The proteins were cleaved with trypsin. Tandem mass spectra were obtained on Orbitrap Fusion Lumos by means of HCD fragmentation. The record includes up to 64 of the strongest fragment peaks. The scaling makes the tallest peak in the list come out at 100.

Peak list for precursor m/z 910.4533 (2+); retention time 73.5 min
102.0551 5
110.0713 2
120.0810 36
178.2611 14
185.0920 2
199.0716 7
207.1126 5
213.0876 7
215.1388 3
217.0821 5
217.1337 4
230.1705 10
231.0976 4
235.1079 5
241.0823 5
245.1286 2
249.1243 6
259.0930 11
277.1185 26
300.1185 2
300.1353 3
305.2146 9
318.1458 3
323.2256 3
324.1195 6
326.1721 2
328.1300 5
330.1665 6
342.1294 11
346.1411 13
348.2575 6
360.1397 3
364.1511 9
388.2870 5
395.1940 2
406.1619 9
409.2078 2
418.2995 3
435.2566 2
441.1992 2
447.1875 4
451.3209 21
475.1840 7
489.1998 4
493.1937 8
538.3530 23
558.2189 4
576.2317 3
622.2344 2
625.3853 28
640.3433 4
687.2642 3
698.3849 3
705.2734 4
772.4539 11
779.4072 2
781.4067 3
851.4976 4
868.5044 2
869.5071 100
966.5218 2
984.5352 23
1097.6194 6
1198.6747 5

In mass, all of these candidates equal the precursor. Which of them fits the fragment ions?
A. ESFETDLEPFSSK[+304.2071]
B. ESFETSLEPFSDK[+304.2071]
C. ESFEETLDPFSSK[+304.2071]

Candidate C. Totals of matched b and y ions: 8 for A, 4 for B and 12 for C.

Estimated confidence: 0.99
Fragment annotation:
a1 102.0551
F immonium 120.0810
internal-DP-CO 185.0920
b2-H2O 199.0716
internal-SF-CO 207.1126
internal-DP 213.0876
internal-TL 215.1388
b2 217.0821
internal-PF-CO 217.1337
internal-ET 231.0976
internal-SF 235.1079
internal-EE-H2O 241.0823
internal-PF 245.1286
internal-FE-CO 249.1243
internal-EE 259.0930
internal-FE 277.1185
tag ion 305.2146
internal-LDP 326.1721
internal-TLD 330.1665
internal-EET-H2O 342.1294
b3-H2O 346.1411
internal-EET 360.1397
b3 364.1511
internal-FEE 406.1619
internal-DPFS 447.1875
y1 451.3209
b4-H2O 475.1840
b4 493.1937
y2 538.3530
b5 622.2344
y3 625.3853
b6-H2O 705.2734
y4 772.4539
y5-H2O 851.4976
y5 869.5071
y6-H2O 966.5218
y6 984.5352
y7 1097.6194
y8 1198.6747